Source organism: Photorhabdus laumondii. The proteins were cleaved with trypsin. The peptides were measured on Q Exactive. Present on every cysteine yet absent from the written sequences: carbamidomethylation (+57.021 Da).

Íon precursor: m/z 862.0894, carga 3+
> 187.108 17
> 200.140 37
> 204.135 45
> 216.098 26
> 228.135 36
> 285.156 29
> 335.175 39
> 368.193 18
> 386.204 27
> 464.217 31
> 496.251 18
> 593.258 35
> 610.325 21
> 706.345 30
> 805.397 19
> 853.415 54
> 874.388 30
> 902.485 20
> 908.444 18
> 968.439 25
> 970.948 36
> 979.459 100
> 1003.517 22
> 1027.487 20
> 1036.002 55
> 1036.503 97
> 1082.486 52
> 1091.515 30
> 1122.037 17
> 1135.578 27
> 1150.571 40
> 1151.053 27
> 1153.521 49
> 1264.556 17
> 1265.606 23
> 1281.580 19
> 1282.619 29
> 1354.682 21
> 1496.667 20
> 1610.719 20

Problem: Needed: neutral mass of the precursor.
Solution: 2583.246 Da, where the mass equals 3 times (m/z − 1.00728).

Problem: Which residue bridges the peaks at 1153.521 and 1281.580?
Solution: Gap of 128.059 observed, consistent with residue mass 128.059 for glutamine (Q).

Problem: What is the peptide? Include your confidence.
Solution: {"GLNTQLPLHNSQQANDFLEEMGK": "99%"}

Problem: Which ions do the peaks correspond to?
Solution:
187.11	y2-NH3
200.14	internal LN-CO
204.14	y2
216.10	internal NT
228.14	internal LN
285.16	b3
335.18	y3
368.19	b4-H2O
386.20	b4
464.22	y4
496.25	b5-H2O
593.26	y5
610.33	b6-NH3
706.35	y6
805.40	y21^3
853.42	y7
874.39	y15^2
968.44	y8
970.95	y17-NH3^2
979.46	y17^2
1027.49	y18-NH3^2
1036.00	y18^2
1036.50	y18^2+i
1082.49	y9
1091.52	y19-NH3^2
1153.52	y10
1264.56	y11-NH3
1281.58	y11
1496.67	y13
1610.72	y14